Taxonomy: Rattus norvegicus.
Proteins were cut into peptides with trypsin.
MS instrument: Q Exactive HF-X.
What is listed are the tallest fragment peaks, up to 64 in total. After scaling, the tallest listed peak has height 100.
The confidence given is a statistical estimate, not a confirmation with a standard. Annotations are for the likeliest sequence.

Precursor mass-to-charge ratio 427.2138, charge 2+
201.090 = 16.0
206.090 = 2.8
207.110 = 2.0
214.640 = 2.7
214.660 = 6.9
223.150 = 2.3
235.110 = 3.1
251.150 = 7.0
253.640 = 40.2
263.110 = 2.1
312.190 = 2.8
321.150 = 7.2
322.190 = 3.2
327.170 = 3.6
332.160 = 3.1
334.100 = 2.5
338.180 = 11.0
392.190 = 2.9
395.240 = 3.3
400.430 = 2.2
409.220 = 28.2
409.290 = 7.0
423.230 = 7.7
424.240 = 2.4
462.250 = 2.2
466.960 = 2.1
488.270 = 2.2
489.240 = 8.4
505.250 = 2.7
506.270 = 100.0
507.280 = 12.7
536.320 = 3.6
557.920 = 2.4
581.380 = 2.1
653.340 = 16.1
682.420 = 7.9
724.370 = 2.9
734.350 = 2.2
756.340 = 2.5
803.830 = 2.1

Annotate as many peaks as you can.
338.180 [y_2 +YR], 409.220 [y_3 +A], 506.270 [y_4 +P], 253.640 [y_4^2+], 653.340 [y_5 +F], 327.170 [y_5^2+], 724.370 [y_6 +A], 201.090 [b_2 +EA], 321.150 [y_2-17], 392.190 [y_3-17], 489.240 [y_4-17], 332.160 [internal PAY]

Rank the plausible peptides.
{"EAFPAYR": "confident"}

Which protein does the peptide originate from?
NADH dehydrogenase [ubiquinone] iron-sulfur protein 3, mitochondrial (Ndufs3, D3ZG43), residues 321 to 327.

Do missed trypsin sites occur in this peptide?
No missed cleavages.

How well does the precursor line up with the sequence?
The m/z calculates to 427.2138, so the error is +0.1 ppm.